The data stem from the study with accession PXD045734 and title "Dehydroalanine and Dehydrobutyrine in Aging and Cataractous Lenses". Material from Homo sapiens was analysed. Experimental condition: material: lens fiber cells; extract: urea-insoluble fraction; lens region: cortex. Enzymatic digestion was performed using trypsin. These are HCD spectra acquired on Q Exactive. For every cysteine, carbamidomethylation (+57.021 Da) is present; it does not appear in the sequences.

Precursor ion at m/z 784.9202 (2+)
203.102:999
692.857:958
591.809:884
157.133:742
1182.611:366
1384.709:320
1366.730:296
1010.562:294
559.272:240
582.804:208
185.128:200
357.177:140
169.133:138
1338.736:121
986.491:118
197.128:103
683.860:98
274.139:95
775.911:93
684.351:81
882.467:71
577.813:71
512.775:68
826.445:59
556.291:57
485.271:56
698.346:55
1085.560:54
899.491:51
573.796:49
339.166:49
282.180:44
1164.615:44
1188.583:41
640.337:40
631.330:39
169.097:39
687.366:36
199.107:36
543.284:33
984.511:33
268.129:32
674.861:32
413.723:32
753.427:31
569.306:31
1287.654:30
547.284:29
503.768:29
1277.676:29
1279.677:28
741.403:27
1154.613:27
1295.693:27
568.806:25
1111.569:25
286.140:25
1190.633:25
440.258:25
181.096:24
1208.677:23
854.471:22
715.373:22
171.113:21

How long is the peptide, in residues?
It contains 15 residues.

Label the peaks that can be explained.
203.102	y2
274.139	y3
559.272	y6
687.366	y7
1188.583	y11
1287.654	y12
1384.709	y13
692.857	y13^2
185.128	b2
282.180	b3
753.427	b7
882.467	b8
1010.562	b9
1295.693	b12
1366.730	b13
1277.676	b12-H2O
674.861	b13-H2O^2
157.133	a2
854.471	a8
1338.736	a13
775.911	precursor-H2O^2
169.097	internal-AP
169.133	internal-PV-CO
171.113	internal-PT-CO
181.096	internal-PT-H2O
197.128	internal-PV
199.107	internal-PT
268.129	internal-PTS-H2O
286.140	internal-PTS
357.177	internal-PTSA
440.258	internal-PVSR
543.284	internal-REEK
569.306	internal-PVSRE
698.346	internal-PVSREE

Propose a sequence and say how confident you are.
1. AIPVSREEKPTSAPS (99%)